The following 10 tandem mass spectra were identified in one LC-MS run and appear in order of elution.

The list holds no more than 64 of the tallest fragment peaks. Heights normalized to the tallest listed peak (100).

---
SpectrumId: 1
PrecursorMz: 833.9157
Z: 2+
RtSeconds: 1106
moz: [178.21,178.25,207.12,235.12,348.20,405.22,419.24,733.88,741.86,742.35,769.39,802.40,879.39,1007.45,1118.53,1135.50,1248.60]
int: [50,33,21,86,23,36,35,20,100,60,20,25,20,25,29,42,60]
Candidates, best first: {"LAPHIQQVDMESNGK": "90%"}
Share of listed intensity explained: 48%; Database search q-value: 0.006; Stretches of unproven order: L1-A2, P3-H4, I5-Q6, V8-K15
Peak labels:
| m/z | ion |
|---|---|
| 235.12 | internal PH |
| 419.24 | b4 |
| 741.86 | y13 2+ |
| 879.39 | y8 |
| 1007.45 | y9 |
| 1248.60 | y11 |

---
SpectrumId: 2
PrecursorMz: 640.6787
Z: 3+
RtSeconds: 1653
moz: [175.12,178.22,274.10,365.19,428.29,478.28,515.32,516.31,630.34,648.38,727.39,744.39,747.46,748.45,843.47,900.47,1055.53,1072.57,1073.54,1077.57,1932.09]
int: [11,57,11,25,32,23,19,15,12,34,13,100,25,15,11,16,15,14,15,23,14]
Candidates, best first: {"LNHIVAVTGDGVNDSPALK": "99%"}
Share of listed intensity explained: 64%; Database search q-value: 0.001; Stretches of unproven order: L1-H3, V5-A6, T8-D10, P16-K19
Peak labels:
| m/z | ion |
|---|---|
| 365.19 | b3 |
| 428.29 | y4 |
| 478.28 | b4 |
| 515.32 | y5 |
| 630.34 | y6 |
| 648.38 | b6 |
| 744.39 | y7 |
| 747.46 | b7 |
| 843.47 | y8 |
| 900.47 | y9 |
| 1077.57 | b11 |

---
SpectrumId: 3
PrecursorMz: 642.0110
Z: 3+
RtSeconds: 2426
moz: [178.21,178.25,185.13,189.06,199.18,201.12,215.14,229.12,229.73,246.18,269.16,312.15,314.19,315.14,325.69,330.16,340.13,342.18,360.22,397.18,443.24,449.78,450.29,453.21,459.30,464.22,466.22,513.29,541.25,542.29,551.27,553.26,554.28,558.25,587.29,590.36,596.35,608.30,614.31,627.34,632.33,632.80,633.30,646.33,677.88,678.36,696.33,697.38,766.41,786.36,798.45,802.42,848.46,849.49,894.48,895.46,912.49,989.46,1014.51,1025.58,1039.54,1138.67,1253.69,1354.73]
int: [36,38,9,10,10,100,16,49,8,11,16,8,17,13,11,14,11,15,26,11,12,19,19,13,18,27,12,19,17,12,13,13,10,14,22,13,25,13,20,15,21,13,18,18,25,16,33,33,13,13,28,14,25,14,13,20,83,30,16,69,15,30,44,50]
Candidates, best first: {"VEGGNLTDIINTTHVNVK": "99%"}
Share of listed intensity explained: 49%; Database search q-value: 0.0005; Stretches of unproven order: V1-E2, G3-L6, V17-K18
Peak labels:
| m/z | ion |
|---|---|
| 201.12 | a2 |
| 215.14 | internal LT |
| 229.12 | b2 |
| 246.18 | y2 |
| 360.22 | y3 |
| 459.30 | y4 |
| 513.29 | y9 2+ |
| 553.26 | b6-NH3 |
| 596.35 | y5 |
| 627.34 | y11 2+ |
| 677.88 | y12 2+ |
| 786.36 | b8 |
| 798.45 | y7 |
| 848.46 | y16 2+ |
| 894.48 | y8-H2O |
| 895.46 | y8-NH3 |
| 912.49 | y8 |
| 1025.58 | y9 |
| 1138.67 | y10 |
| 1253.69 | y11 |
| 1354.73 | y12 |

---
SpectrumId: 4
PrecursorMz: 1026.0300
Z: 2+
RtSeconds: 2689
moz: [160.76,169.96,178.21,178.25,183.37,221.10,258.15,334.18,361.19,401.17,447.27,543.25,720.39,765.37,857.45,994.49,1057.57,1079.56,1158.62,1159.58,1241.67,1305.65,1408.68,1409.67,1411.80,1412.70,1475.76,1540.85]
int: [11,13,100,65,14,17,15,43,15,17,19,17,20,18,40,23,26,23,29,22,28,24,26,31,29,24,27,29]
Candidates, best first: {"YGILEGLM[+15.9949]TTVHATTATQK": "90%"}
Share of listed intensity explained: 32%; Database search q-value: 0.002; Stretches of unproven order: Y1-I3, L4-E5, G6-L7, T10-V11, A13-K19
Peak labels:
| m/z | ion |
|---|---|
| 258.15 | y2-NH3 |
| 334.18 | b3 |
| 720.39 | y7 |
| 857.45 | y8 |
| 994.49 | b9 |
| 1057.57 | y10 |
| 1158.62 | y11 |
| 1305.65 | y12 |
| 1475.76 | y14 |

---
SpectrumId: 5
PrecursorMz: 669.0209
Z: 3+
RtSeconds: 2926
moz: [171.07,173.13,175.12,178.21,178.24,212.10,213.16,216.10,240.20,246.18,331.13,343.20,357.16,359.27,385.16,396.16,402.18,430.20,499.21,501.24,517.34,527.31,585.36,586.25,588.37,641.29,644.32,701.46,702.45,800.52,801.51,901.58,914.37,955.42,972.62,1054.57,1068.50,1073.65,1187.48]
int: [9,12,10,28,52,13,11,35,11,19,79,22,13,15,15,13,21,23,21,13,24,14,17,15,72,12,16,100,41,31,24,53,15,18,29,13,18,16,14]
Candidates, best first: {"TNDVAGDGTTTATVLASAIVK": "99%"}
Share of listed intensity explained: 56%; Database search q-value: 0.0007; Stretches of unproven order: T1-N2, G6-T10, S17-A18, V20-K21
Peak labels:
| m/z | ion |
|---|---|
| 216.10 | b2 |
| 246.18 | y2 |
| 331.13 | b3 |
| 343.20 | internal LASA |
| 359.27 | y3 |
| 430.20 | b4 |
| 501.24 | b5 |
| 517.34 | y5 |
| 588.37 | y6 |
| 701.46 | y7 |
| 800.52 | y8 |
| 901.58 | y9 |
| 914.37 | b10-H2O |
| 972.62 | y10 |
| 1073.65 | y11 |

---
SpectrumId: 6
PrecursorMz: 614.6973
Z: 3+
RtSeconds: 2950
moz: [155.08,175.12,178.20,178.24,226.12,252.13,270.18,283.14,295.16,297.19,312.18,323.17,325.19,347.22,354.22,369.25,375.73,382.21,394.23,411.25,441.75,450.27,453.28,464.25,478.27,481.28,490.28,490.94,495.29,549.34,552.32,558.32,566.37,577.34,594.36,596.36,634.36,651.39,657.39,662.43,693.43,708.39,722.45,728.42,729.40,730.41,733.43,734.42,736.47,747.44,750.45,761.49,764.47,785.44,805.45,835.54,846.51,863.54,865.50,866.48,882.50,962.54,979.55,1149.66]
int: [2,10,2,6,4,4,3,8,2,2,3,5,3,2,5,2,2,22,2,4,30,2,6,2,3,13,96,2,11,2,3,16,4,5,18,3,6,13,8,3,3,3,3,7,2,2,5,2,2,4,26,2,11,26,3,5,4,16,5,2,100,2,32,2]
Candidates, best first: {"VPANVIVGLPPGAVFVHR": "95%"}
Share of listed intensity explained: 83%; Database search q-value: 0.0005; Stretches of unproven order: V1-N4
Peak labels:
| m/z | ion |
|---|---|
| 155.08 | internal PG |
| 175.12 | y1 |
| 252.13 | internal PPG |
| 283.14 | internal PAN |
| 312.18 | y2 |
| 323.17 | internal PPGA |
| 325.19 | internal PGAV |
| 354.22 | a4 |
| 369.25 | internal VIVG |
| 382.21 | b4 |
| 411.25 | y3 |
| 441.75 | y8 2+ |
| 453.28 | a5 |
| 464.25 | b5-NH3 |
| 481.28 | b5 |
| 490.28 | y9 2+ |
| 495.29 | internal PANVI |
| 558.32 | y4 |
| 566.37 | a6 |
| 577.34 | b6-NH3 |
| 594.36 | b6 |
| 657.39 | y5 |
| 693.43 | b7 |
| 722.45 | a8 |
| 728.42 | y6 |
| 733.43 | b8-NH3 |
| 750.45 | b8 |
| 785.44 | y7 |
| 835.54 | a9 |
| 846.51 | b9-NH3 |
| 863.54 | b9 |
| 882.50 | y8 |
| 979.55 | y9 |
| 1149.66 | y11 |

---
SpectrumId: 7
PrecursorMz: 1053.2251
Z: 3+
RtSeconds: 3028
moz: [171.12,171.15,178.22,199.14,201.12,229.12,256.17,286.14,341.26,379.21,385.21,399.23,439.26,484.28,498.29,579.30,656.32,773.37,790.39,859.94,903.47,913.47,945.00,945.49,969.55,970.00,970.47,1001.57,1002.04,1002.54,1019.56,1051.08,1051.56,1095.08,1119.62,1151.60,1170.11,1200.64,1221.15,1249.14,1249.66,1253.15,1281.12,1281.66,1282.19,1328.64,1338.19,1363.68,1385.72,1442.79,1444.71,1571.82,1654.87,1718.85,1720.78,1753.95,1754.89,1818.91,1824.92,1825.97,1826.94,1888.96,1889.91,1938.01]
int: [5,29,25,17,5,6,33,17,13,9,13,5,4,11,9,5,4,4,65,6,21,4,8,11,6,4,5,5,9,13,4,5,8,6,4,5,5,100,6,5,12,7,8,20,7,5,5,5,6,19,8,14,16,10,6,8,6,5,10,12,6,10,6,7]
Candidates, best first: {"VVGIDLGTTNSVIAVM[+15.9949]EGGKPTVIPNAEGFR": "90%"}
Share of listed intensity explained: 61%; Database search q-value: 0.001; Stretches of unproven order: I4-D5, L6-T9, N10-I13, A14-V15, G18-K20, P21-T22, P25-N26, A27-E28, G29-R31
Peak labels:
| m/z | ion |
|---|---|
| 171.15 | a2 |
| 199.14 | b2 |
| 201.12 | internal TV |
| 229.12 | internal ID |
| 256.17 | b3 |
| 286.14 | internal GID |
| 379.21 | y3 |
| 385.21 | internal VGID |
| 399.23 | internal GIDL |
| 484.28 | b5 |
| 579.30 | y5 |
| 773.37 | y7-NH3 |
| 790.39 | y7 |
| 859.94 | y16 2+ |
| 903.47 | y8 |
| 945.00 | y18 2+ |
| 1002.54 | y9 |
| 1151.60 | y22 2+ |
| 1200.64 | y11 |
| 1442.79 | y14 |
| 1571.82 | y15 |
| 1654.87 | y16-CH4SO |
| 1718.85 | y16 |
| 1754.89 | b18-H2O |
| 1888.96 | y18 |

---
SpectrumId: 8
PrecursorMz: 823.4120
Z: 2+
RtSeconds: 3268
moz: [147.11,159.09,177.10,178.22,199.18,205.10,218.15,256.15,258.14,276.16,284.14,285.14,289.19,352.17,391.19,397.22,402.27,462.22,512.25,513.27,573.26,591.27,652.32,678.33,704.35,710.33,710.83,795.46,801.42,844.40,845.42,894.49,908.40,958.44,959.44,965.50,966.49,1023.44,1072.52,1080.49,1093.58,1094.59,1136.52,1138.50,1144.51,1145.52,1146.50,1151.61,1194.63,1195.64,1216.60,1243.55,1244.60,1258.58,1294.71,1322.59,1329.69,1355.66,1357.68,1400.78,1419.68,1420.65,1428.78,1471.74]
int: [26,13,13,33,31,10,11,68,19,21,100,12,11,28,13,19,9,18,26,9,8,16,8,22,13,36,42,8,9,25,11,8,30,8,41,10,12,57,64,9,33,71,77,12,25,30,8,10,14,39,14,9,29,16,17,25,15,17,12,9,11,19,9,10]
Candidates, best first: {"LLPWLDGM[+15.9949]LEADEK": "99%"}
Share of listed intensity explained: 42%; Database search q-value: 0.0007; Stretches of unproven order: G7-M8
Peak labels:
| m/z | ion |
|---|---|
| 147.11 | y1 |
| 159.09 | imm(W) |
| 199.18 | a2 |
| 258.14 | y2-H2O |
| 276.16 | y2 |
| 391.19 | y3 |
| 397.22 | internal LPW |
| 462.22 | y4 |
| 512.25 | internal PWLD |
| 573.26 | y5-H2O |
| 591.27 | y5 |
| 678.33 | y12-CH4SO 2+ |
| 704.35 | y6 |
| 710.33 | y12 2+ |
| 710.83 | y12 2+ isotope |
| 908.40 | y8 |
| 959.44 | y9-CH4SO |
| 1023.44 | y9 |
| 1072.52 | y10-CH4SO |
| 1136.52 | y10 |
| 1322.59 | y11 |

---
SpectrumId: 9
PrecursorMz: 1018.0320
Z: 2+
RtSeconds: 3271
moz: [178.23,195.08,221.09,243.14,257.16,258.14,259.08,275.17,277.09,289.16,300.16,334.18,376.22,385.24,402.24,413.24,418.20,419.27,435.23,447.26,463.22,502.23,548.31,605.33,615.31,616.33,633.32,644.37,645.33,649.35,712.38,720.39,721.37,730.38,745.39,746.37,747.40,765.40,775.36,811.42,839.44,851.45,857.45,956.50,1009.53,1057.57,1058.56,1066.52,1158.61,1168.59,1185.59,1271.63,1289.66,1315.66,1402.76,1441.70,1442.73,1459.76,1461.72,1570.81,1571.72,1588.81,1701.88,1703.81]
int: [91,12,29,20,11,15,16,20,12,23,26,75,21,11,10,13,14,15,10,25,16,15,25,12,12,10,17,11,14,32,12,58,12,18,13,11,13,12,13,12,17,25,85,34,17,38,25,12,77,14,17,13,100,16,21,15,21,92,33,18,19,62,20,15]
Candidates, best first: {"YGILEGLMTTVHATTATQK": "99%"}
Share of listed intensity explained: 68%; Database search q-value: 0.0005; Stretches of unproven order: Y1-G2, Q18-K19
Peak labels:
| m/z | ion |
|---|---|
| 221.09 | b2 |
| 243.14 | internal LE |
| 257.16 | y2-H2O |
| 258.14 | y2-NH3 |
| 275.17 | y2 |
| 300.16 | internal LEG |
| 334.18 | b3 |
| 376.22 | y3 |
| 447.26 | b4 |
| 548.31 | y5 |
| 605.33 | a6 |
| 615.31 | b6-H2O |
| 633.32 | b6 |
| 645.33 | y12 2+ |
| 649.35 | y6 |
| 720.39 | y7 |
| 721.37 | y14-H2O 2+ |
| 730.38 | y14 2+ |
| 839.44 | y8-H2O |
| 851.45 | y16 2+ |
| 857.45 | y8 |
| 956.50 | y9 |
| 1009.53 | precursor-NH3 2+ |
| 1057.57 | y10 |
| 1158.61 | y11 |
| 1271.63 | y12-H2O |
| 1289.66 | y12 |
| 1315.66 | b12 |
| 1402.76 | y13 |
| 1442.73 | y14-NH3 |
| 1459.76 | y14 |
| 1570.81 | b15-H2O |
| 1588.81 | b15 |
| 1701.88 | y16 |

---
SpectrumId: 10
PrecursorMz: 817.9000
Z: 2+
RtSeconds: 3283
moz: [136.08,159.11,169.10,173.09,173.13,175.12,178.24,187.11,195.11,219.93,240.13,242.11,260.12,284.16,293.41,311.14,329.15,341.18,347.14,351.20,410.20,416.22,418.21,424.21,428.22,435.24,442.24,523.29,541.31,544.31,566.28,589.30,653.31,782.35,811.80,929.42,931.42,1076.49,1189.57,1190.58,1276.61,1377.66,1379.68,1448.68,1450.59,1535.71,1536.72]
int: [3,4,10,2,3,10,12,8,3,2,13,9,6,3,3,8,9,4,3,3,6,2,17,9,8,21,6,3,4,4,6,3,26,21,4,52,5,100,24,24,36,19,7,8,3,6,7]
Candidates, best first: {"VSATSIFFESMPYR": "99%"}
Share of listed intensity explained: 79%; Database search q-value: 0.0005; Stretches of unproven order: P12-Y13
Peak labels:
| m/z | ion |
|---|---|
| 136.08 | imm(Y) |
| 159.11 | a2 |
| 169.10 | b2-H2O |
| 173.09 | internal AT |
| 175.12 | y1 |
| 187.11 | b2 |
| 240.13 | b3-H2O |
| 341.18 | b4-H2O |
| 418.21 | y3-NH3 |
| 428.22 | b5-H2O |
| 435.24 | y3 |
| 541.31 | b6-H2O |
| 566.28 | y4 |
| 653.31 | y5 |
| 782.35 | y6 |
| 929.42 | y7 |
| 1076.49 | y8 |
| 1189.57 | y9 |
| 1190.58 | y9 isotope |
| 1276.61 | y10 |
| 1377.66 | y11 |
| 1448.68 | y12 |
| 1535.71 | y13 |
| 1536.72 | y13 isotope |

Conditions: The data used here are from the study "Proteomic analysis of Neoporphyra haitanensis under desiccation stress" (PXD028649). Sample organism: Pyropia haitanensis. Recorded for this sample: material: thalli; treatment: desiccation to 5% relative water content. The digestion used trypsin. The instrument in this experiment was Orbitrap Fusion Lumos; ions were fragmented by HCD.